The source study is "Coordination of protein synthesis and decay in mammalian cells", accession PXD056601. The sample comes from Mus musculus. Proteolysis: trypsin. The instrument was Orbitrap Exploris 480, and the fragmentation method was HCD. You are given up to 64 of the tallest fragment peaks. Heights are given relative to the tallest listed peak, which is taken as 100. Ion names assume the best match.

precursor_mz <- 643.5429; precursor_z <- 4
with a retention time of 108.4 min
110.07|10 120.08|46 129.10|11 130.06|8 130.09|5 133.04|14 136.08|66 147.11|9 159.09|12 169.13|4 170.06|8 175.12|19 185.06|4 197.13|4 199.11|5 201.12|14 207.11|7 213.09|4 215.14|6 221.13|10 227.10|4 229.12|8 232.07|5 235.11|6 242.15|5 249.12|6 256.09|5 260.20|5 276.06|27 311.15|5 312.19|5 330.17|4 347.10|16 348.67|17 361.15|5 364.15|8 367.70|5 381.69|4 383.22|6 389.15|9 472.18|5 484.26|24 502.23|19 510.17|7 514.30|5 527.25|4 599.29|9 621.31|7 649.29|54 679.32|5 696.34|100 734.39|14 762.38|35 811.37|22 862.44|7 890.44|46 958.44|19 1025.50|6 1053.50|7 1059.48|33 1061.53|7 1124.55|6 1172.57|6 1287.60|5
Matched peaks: 175.12: y1, 383.22: y3, 484.26: y4, 599.29: y5, 696.34: y6, 348.67: y6(2+), 811.37: y7, 958.44: y8, 1059.48: y9, 1172.57: y10, 1287.60: y11, 502.23: b4, 649.29: b5, 762.38: b6, 381.69: b6(2+), 890.44: b7, 1053.50: b8, 527.25: b8(2+), 1124.55: b9, 734.39: a6, 862.44: a7, 1025.50: a8, 197.13: internal IT-18, 201.12: internal DI-28, 207.11: internal YA-28, 213.09: internal DP, 215.14: internal IT, 221.13: internal TF-28, 229.12: internal DI, 232.07: internal AC(cam), 235.11: internal YA, 242.15: internal LQ, 249.12: internal TF, 276.06: internal C(cam)D, 330.17: internal DIT, 347.10: internal AC(cam)D, 364.15: internal TFD, 389.15: internal C(cam)DI, 510.17: internal YAC(cam)D, 110.07: Imm-H, 120.08: Imm-F, 133.04: Imm-C(cam), 136.08: Imm-Y
Candidate peptides: {"TRDEFLQYAC(cam)DITFDPDTAHR": "firm, 99%"}
PTMs: carbamidomethylation on C10
Calculated mass: 2570.1496 Da
Bonds covered: 16 of 20
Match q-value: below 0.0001
Source protein: Tripartite motif-containing protein 16 (Trim16, Q99PP9)
Position in protein: 356-376
Taxon: Mus musculus
Neutral mass: 2570.142 Da
Order not shown by the fragments: T1-E4, A19-H20